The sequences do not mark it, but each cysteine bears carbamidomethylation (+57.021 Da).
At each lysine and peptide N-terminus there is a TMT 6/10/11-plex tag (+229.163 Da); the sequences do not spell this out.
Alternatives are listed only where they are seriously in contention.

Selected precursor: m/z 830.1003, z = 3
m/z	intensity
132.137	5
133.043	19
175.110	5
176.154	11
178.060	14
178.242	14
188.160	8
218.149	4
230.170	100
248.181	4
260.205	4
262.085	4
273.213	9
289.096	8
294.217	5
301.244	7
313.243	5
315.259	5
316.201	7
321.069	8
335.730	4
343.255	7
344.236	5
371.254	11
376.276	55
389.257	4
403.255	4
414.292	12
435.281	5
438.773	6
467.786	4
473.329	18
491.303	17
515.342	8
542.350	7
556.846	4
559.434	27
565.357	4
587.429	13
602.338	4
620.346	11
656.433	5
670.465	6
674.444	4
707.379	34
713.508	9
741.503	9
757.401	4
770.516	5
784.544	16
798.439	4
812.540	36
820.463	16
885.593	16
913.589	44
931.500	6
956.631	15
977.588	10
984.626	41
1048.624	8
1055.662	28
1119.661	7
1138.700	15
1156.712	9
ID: KM(+15.99)AATAATCCQLSEDK
Chance of being right: 99%
Calculated mass: 2487.2740 Da | Observed mass: 2487.279 Da | Stretches of unproven order: M2-A3, T8-Q11
Peak assignments: immonium C(cam) = 133.043, cleaved tag = 230.170, b1^2 = 294.217, y1 = 376.276, b3^2 = 403.255, b4^2 = 438.773, y2 = 491.303, a1 = 559.434, b1 = 587.429, y3-18 = 602.338, y3 = 620.346, b2-64 = 670.465, y4 = 707.379, b3-64 = 741.503, b4-64 = 812.540, y5 = 820.463, b5-64 = 913.589, y6-17 = 931.500, b5 = 977.588, b6-64 = 984.626, b6 = 1048.624, b7-64 = 1055.662, b7 = 1119.661, b8-64 = 1156.712

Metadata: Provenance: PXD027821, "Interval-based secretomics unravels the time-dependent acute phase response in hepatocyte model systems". The sample derives from Homo sapiens. The sample: material: secretome (cell culture supernatant). The enzyme used for digestion was trypsin. Tandem mass spectra were obtained on Q Exactive.